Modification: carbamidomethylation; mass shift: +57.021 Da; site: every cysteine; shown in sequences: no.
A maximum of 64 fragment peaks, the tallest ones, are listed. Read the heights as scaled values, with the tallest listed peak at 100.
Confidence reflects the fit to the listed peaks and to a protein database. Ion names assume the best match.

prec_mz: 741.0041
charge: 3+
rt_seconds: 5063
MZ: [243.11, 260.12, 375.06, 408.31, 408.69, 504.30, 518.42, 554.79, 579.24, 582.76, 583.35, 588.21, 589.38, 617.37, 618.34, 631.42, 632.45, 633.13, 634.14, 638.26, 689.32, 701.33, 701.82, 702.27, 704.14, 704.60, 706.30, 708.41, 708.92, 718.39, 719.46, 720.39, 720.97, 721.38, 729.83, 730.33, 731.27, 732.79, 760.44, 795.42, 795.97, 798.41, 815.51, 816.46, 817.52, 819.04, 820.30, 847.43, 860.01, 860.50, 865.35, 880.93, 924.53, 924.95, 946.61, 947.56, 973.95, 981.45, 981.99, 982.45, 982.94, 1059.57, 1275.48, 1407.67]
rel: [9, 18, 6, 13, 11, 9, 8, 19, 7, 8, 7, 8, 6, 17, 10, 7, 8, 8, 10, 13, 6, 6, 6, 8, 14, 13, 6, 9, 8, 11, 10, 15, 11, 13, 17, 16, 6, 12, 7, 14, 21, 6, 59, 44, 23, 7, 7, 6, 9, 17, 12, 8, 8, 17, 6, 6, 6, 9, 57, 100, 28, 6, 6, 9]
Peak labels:
518.42 y4
631.42 y5 +I
718.39 y6 +S
815.51 y7 +P
408.31 y7^2
946.61 y8 +M
701.82 y12^2
981.45 y17^2
260.12 b2 +VC
375.06 b3 +D
504.30 b4 +E
633.13 b5 +E
1275.48 b11
795.97 b14^2 +MPS
701.33 y6-NH3
798.41 y7-NH3
638.26 b11^2 or y11^2
704.14 b6 or b12^2
Matches:
* VCDEEADKPCAMPSIVLMR	confident, 99%
Chemical formula: C91H153N25O31S4; Calculated mass: 2220.0047 Da; Matched intensity: 26%; Bond coverage: 10 of 18; Taxon: Prymnesium parvum; Precursor neutral mass: 2219.990 Da; Order taken from the database: V1-C2, A6-D7, K8-A11, V16-R19

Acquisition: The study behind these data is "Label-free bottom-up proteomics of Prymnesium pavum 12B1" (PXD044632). The specimen is from Prymnesium parvum. Sample conditions: strain: 12B1; material: lyophilized cell pellet; extract: tryptic peptides (urea/SDS lysate). Peptides were generated by digestion with trypsin. Fragment spectra were generated by CID and measured on Orbitrap Fusion. Fragment masses are of low resolution, good to about 0.5 m/z.